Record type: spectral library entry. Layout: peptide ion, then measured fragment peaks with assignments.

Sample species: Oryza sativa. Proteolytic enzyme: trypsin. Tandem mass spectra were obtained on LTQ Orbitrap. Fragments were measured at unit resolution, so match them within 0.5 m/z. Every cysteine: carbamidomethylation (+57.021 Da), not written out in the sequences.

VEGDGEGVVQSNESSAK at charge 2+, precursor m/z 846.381
392.23	44	y4
401.23	31	b4
439.85	18	?
442.32	36	?
470.38	32	?
497.28	31	?
515.23	18	?
521.20	29	y5
527.26	20	?
529.24	19	?
569.14	66	b6-H2O
587.14	59	b6
596.33	28	?
608.10	26	?
615.98	20	?
626.31	88	b7-H2O
635.28	67	y6
644.20	43	b7
646.23	23	y13 2+
695.24	19	?
698.35	21	?
704.50	26	?
707.16	32	?
714.70	26	?
715.42	36	?
722.30	403	y7
723.41	111	y7 isotope
725.23	261	b8-H2O
732.32	219	y15 2+
742.52	44	?
743.23	243	b8
797.10	44	?
806.40	22	?
814.40	52	a9
815.49	41	?
824.23	201	b9-H2O
828.27	130	?
828.95	101	?
832.42	116	?
833.41	245	?
837.30	60	precursor-H2O 2+
914.24	35	?
931.36	29	y9-H2O
932.50	26	?
949.44	999	y9
950.38	37	y9 isotope
952.43	68	b10-H2O
970.19	163	b10
1039.46	28	b11-H2O
1048.41	81	y10
1057.27	23	b11
1105.43	454	y11
1106.36	35	y11 isotope
1171.47	24	b12
1234.53	62	y12
1282.52	19	b13-H2O
1291.42	292	y13
1300.28	69	?
1387.41	22	b14
1456.44	18	b15-H2O
1463.59	52	y15
1527.48	24	b16-H2O
1545.36	23	?
1546.14	20	?
Match probability: 99%

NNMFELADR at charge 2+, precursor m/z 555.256
175.07	57	y1
194.97	60	?
212.01	115	?
229.01	276	?
290.19	143	y2
338.18	72	?
339.26	67	?
343.24	142	b3-NH3 or y3-H2O
360.26	420	b3
361.38	322	?
409.30	116	?
410.33	95	?
411.20	77	?
412.22	65	?
429.34	69	?
438.27	83	?
439.16	148	?
462.16	91	?
473.81	144	?
474.44	312	y4
489.93	123	?
498.25	67	y8 2+
499.20	80	?
500.15	83	?
507.00	85	?
509.41	107	?
510.44	97	?
529.34	150	?
537.75	235	?
538.38	260	?
545.43	497	?
546.38	117	?
585.53	66	?
598.26	77	?
599.39	67	?
600.37	80	?
602.26	65	?
603.39	551	y5
608.51	103	?
609.37	97	?
610.50	72	?
633.44	98	?
636.21	86	b5
665.17	73	?
668.63	71	?
678.60	97	?
679.47	149	?
680.47	229	?
681.50	180	?
699.33	66	?
715.29	60	?
718.99	113	?
731.98	97	?
749.41	139	b6
750.44	999	y6
762.42	102	?
794.58	65	?
803.26	72	?
820.24	71	?
875.47	129	?
880.61	69	?
881.53	559	y7
905.47	130	?
935.45	97	b8
Match probability: 99%